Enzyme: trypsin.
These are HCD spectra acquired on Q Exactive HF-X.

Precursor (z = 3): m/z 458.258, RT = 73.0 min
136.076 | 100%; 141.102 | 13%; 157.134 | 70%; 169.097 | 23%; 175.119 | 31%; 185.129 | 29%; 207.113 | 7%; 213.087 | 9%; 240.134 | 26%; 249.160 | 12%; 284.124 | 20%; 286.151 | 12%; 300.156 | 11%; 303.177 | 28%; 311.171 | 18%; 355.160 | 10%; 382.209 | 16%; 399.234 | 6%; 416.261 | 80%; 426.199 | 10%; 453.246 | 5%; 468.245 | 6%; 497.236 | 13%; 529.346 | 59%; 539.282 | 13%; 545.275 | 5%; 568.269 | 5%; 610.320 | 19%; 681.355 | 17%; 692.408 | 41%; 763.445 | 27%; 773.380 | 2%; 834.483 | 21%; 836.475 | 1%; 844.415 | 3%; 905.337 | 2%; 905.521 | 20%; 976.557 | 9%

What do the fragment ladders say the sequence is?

With a charge of 3+, the precursor at m/z 458.258 amounts to 1371.752 Da as a neutral molecule.

The y ladder begins at 19.018 (water plus a proton) and is read from the C-terminus:
y1 175.119: +156.101 = R
y2 303.177: +128.058 = Q
y3 416.261: +113.084 = L/I
y4 529.346: +113.085 = L/I
y5 692.408: +163.062 = Y
y6 763.445: +71.037 = A
y7 834.483: +71.038 = A
y8 905.521: +71.038 = A
y9 976.557: +71.036 = A
Taking the last y ion from MH+ leaves 396.20 = a gap, left open

The b ions, taken from the N-terminus, build up from a proton (1.007):
b2 185.129: +184.122 = perhaps A + L/I (order unknown)
b3 300.156: +115.027 = D
b5 468.245: +168.089 = perhaps A + P (order unknown)
b6 539.282: +71.037 = A
b7 610.320: +71.038 = A
b8 681.355: +71.035 = A
b9 844.415: +163.060 = Y

Between the cleavages of b 300.156 and y 976.557, by the precursor mass: 97.05 = P

Result: [184.122 Da]DPAAAAYLLQR, incomplete where a mass is shown. Any L could be I.

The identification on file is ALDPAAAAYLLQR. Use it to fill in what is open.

Gap 184.122 -> AL (184.121)
Peptide mass: 1371.751 Da (calculated).

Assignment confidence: confident
Matched peaks: y1 +R at 175.119; y2 +Q at 303.177; y3 +L at 416.261; y4 +L at 529.346; y5 +Y at 692.408; y6 +A at 763.445; y7 +A at 834.483; y8 +A at 905.521; y9 +A at 976.557; b2 +AL at 185.129; b3 +D at 300.156; b5 +PA at 468.245; b6 +A at 539.282; b7 +A at 610.320; b8 +A at 681.355; b9 +Y at 844.415; y2-NH3 at 286.151; y3-NH3 at 399.234; a2 at 157.134; internal-PA-CO at 141.102; internal-PA at 169.097; internal-DP at 213.087; internal-PAA at 240.134; internal-DPA at 284.124; internal-PAAA at 311.171; internal-DPAA at 355.160; internal-PAAAA at 382.209; internal-PAAAAY at 545.275; immonium Y at 136.076